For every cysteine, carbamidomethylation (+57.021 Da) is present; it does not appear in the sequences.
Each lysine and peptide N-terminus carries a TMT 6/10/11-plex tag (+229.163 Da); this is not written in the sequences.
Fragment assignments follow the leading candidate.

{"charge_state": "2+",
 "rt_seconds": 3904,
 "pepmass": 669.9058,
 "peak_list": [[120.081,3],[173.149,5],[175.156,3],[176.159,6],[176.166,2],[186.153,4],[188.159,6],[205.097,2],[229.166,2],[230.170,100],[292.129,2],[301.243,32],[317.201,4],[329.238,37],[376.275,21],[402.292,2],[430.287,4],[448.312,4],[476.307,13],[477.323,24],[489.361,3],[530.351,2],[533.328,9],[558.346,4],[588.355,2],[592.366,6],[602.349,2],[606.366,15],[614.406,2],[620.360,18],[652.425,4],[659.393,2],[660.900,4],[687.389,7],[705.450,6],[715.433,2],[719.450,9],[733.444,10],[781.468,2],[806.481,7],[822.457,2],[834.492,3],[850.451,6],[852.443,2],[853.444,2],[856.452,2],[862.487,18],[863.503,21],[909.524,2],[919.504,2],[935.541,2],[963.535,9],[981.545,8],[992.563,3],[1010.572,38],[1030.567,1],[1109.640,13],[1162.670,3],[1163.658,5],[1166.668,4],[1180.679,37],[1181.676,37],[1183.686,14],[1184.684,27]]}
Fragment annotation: 376.28 = y1 +K, 477.32 = y2 +T, 606.37 = y3 +E, 719.45 = y4 +L, 806.48 = y5 +S, 863.50 = y6 +G, 1010.57 = y7 +F, 329.24 = b1 +V, 476.31 = b2 +F, 533.33 = b3 +G, 620.36 = b4 +S, 733.44 = b5 +L, 862.49 = b6 +E, 963.54 = b7 +T, 588.36 = y3-18, 992.56 = y7-18, 602.35 = b4-18, 715.43 = b5-18, 301.24 = a1, 448.31 = a2, 592.37 = a4, 705.45 = a5, 834.49 = a6, 935.54 = a7, 660.90 = prec-18(2+), 205.10 = int FG, 292.13 = int FGS, 120.08 = imm. F, 230.17 = intact tag
Leading candidate: VFGSLETK
Confidence: very high, 99%
PTMs: only the fixed ones
Formula: C56[13C]8H105N11[15N]2O17
Monoisotopic mass: 1337.7960 Da
Precursor mass error: +0.7 ppm
Species: Drosophila melanogaster

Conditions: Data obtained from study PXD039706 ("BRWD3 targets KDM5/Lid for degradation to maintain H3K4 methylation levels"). Sampled organism(s): Drosophila melanogaster. Conditions of this sample: material: embryos; time: 18-24 h after egg laying; extract: anti-HA immunoprecipitation; mixed conditions: BRWD3-HA IP and Oregon-R control IP, 3 replicates each. Digested with trypsin. Instrument: Orbitrap Fusion, HCD.